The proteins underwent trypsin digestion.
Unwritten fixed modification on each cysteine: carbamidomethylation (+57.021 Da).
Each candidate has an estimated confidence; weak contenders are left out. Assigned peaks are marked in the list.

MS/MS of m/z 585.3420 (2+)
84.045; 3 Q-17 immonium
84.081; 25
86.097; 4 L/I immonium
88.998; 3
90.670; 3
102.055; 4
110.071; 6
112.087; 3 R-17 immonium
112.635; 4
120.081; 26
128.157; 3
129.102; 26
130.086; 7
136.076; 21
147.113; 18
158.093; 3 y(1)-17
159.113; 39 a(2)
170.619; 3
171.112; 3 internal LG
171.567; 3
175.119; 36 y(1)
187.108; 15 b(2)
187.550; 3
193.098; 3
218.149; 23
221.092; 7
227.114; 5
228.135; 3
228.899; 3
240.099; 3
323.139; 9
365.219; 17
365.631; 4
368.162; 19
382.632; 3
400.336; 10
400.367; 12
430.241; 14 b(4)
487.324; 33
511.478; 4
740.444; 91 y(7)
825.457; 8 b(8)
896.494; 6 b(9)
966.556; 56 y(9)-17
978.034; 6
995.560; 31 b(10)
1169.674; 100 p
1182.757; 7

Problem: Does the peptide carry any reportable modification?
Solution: No, none.

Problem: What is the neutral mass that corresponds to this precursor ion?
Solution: M = (m/z − 1.00728) × 2 = 1168.669 Da.

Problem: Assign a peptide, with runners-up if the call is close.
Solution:
#1 SVSRPLGQAVR, 99%

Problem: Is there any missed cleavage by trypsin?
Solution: Zero missed sites.

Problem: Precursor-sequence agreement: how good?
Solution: The calculated value is m/z 585.3411, and the resulting error is +1.5 ppm.

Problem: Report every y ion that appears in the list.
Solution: y1 and y7.